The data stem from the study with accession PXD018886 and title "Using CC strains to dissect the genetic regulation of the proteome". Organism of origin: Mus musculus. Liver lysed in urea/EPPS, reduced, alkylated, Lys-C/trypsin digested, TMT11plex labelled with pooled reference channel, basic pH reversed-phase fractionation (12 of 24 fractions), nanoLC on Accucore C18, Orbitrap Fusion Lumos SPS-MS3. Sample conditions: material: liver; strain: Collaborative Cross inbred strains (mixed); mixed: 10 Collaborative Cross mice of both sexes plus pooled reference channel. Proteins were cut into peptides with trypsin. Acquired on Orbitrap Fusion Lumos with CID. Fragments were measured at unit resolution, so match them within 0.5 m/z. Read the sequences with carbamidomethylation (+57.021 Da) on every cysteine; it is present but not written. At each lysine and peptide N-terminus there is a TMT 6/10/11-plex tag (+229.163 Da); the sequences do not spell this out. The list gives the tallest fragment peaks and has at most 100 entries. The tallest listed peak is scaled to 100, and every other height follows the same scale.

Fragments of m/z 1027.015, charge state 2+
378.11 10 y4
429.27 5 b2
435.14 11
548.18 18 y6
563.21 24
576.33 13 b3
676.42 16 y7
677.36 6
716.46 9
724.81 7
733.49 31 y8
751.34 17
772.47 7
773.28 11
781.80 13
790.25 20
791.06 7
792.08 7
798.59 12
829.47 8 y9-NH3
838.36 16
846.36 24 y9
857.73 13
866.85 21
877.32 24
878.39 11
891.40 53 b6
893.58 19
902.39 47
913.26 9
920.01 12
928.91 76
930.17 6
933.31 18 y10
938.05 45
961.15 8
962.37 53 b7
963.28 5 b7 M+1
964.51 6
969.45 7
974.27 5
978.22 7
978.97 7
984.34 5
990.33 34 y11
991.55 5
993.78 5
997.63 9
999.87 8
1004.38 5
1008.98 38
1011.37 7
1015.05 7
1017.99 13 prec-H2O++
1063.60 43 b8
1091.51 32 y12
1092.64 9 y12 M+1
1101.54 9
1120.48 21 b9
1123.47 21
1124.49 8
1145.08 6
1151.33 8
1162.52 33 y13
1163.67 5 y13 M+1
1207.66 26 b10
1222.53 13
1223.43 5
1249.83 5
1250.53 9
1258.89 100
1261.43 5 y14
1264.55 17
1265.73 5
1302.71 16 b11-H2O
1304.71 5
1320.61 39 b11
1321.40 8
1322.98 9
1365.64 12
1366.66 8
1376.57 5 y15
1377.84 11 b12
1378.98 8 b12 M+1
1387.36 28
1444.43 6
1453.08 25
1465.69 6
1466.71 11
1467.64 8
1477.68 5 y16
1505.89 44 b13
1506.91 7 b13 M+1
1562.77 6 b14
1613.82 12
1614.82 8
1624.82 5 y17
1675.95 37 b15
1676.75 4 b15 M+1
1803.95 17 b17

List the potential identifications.
QAFTDVATGSLGQGLGAAC (prob. 95%)

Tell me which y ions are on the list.
y4, y6, y7, y8, y9, y10, y11, y12, y13, y14, y15, y16 and y17.

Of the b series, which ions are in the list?
b2, b3, b6, b7, b8, b9, b10, b11, b12, b13, b14, b15 and b17.

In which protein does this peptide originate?
Transketolase (Tkt, P40142), residues 115 to 133.